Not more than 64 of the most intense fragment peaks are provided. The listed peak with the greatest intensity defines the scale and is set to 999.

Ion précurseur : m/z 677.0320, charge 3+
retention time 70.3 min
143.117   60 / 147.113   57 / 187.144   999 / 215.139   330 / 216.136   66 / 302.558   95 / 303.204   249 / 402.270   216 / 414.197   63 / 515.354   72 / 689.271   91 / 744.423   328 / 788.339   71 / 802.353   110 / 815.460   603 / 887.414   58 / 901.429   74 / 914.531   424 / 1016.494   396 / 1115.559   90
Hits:
  TIISKGDGDEVVANDLVGVK: 0.90
Modifications: none; Theoretical neutral mass: 2028.0739 Da; Backbone bonds with an ion: 9 of 19
Identified fragments: y1 at 147.11, a2 at 187.14, b2 at 215.14, y3 at 303.20, y4 at 402.27, int ANDL at 414.20, y5 at 515.35, y7 at 744.42, y8 at 815.46, y9 at 914.53, b10 at 1016.49, b11 at 1115.56

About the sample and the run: Sample organism: Microbacterium sp. Conditions of this sample: strain: Viu2A. Digestion enzyme: trypsin. The measurements were made on Q Exactive HF.